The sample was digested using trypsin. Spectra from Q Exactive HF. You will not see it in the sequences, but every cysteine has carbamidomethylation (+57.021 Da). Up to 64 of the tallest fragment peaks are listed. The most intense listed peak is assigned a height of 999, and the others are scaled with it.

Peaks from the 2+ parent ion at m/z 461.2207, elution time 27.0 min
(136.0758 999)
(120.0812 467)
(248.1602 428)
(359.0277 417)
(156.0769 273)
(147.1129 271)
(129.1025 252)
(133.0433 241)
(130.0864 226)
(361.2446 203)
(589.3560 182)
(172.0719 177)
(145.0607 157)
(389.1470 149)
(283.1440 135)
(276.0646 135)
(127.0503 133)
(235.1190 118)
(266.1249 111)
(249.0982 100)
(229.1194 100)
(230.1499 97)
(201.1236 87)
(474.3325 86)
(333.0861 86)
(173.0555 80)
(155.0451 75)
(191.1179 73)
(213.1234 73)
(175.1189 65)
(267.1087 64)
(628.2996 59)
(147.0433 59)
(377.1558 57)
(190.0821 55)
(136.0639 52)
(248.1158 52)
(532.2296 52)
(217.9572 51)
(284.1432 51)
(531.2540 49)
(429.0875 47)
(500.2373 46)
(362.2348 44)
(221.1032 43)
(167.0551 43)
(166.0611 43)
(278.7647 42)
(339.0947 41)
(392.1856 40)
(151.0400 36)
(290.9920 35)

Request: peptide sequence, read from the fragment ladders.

The precursor, m/z 461.2207 with charge state 2+, has neutral mass 920.427 Da.

Stepping through the y ions from the C-terminus, beginning from water plus a proton (19.018):
y1 147.1129: +128.0951 = K
y2 248.1602: +101.0473 = T
y3 361.2446: +113.0844 = L/I
y4 474.3325: +113.0879 = L/I
y5 589.3560: +115.0235 = D
Final y -> MH+: 332.08 = a stretch of undetermined residues

b ions: N-terminus first, starting mass one proton (1.007):
b2 173.0555: +172.0482 = a gap that fits D + G (order open)
b3 333.0861: +160.0306 = C(+57.02)

Combined: <172.0482>CDLLTK. These steps give only the mass of each gap. I and L are not distinguished.

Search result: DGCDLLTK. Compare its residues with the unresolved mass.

Gap 172.0482 -> DG (172.048)
Peptide mass: 920.427 Da (calculated).

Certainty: near certain
Fragment matches:
147.1129  y1
248.1602  y2
361.2446  y3
474.3325  y4
589.3560  y5
173.0555  b2
333.0861  b3
129.1025  y1-18
130.0864  y1-17
230.1499  y2-18
155.0451  b2-18
145.0607  a2
389.1470  internal CDL
133.0433  imm(C(cam))